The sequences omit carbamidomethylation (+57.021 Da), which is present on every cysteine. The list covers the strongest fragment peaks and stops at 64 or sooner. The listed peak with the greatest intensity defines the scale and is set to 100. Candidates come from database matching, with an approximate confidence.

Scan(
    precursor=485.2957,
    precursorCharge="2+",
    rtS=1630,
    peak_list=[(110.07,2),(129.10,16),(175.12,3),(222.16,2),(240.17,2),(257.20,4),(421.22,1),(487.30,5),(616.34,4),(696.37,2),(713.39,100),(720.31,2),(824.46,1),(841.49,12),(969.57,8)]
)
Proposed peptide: KKPEQALR (99%)
Modifications: none
Elemental formula: C42H76N14O12
Calculated monoisotopic mass: 968.5767 Da
Precursor mass error: +0.1 ppm
Share of listed intensity explained: 82%
Backbone bonds with an ion: 5 of 7
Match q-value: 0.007
Residues the ladder does not order: Q5-L7
Fragment assignments: y1 at 175.12 | y4 at 487.30 | y5 at 616.34 | y6 at 713.39 | y7 at 841.49 | b2 at 257.20 | y6-NH3 at 696.37 | y7-NH3 at 824.46 | b2-NH3 at 240.17

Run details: Proteins were cut into peptides with trypsin. Analysis was carried out on Orbitrap Exploris 480.